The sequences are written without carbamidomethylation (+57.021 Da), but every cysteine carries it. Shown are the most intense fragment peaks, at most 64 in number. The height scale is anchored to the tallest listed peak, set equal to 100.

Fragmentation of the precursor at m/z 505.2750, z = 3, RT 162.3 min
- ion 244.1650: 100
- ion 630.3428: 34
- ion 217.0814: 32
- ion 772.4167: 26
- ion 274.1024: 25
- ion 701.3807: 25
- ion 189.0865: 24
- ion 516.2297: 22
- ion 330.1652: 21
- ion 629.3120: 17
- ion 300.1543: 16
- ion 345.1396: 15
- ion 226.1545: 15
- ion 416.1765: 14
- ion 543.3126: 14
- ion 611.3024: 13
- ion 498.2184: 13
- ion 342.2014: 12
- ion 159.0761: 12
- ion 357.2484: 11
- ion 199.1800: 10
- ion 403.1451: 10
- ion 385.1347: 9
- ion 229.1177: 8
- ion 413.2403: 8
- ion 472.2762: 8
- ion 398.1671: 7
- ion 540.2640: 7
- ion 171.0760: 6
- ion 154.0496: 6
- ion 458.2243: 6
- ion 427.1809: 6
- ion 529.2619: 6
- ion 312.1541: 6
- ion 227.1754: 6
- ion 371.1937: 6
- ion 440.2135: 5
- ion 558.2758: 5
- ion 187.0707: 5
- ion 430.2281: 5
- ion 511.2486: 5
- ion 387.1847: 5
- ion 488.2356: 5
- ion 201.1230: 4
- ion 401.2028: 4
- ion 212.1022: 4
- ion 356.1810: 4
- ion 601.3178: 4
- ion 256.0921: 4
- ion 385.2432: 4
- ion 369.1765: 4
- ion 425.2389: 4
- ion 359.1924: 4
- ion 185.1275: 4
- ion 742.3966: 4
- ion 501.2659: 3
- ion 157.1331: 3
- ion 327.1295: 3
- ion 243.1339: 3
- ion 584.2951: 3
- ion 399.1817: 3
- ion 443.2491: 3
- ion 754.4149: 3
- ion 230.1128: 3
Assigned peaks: y2 +PK (244.1650), y3 +I (357.2484), y4 +D (472.2762), y5 +A (543.3126), y6 +S (630.3428), y7 +A (701.3807), y8 +A (772.4167), b2 +SE (217.0814), b3 +L (330.1652), b4 +I (443.2491), b5 +D (558.2758), b6 +A (629.3120), b7 +I (742.3966), y2-H2O (226.1545), y8-H2O (754.4149), b3-H2O (312.1541), b4-H2O (425.2389), b5-H2O (540.2640), b6-H2O (611.3024), a2 (189.0865), a6 (601.3178), int. AI-CO (157.1331), int. AS (159.0761), int. AI (185.1275), int. DA (187.0707), int. LI-CO (199.1800), int. ID-CO (201.1230), int. AAS-H2O (212.1022), int. LI (227.1754), int. ID (229.1177), int. AAS (230.1128), int. EL (243.1339), int. SAD-H2O (256.0921), int. SAD (274.1024), int. IDA (300.1543), int. LID (342.2014), int. ASAD (345.1396), int. DAIA (371.1937), int. SADI (387.1847), int. LIDA (413.2403)
Plausible peptides:
#1 SELIDAIAASADIPK - confident, 99%
Modifications: none
Calculated monoisotopic mass: 1512.8035 Da
Share of listed intensity explained: 77%
Backbone bonds with an ion: 12 of 14
Protein: DNA-binding protein HU-beta (hupB, P05384)
Location: 4-18
Measured neutral mass: 1512.803 Da
Order taken from the database: S1-E2, P14-K15

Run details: Species sampled: Pseudomonas aeruginosa PAO1. Recorded for this sample: material: cells; medium: M9 minimal medium; time: 16 h (mid-log phase). Peptides were generated by digestion with trypsin. Tandem mass spectra were obtained on Q Exactive.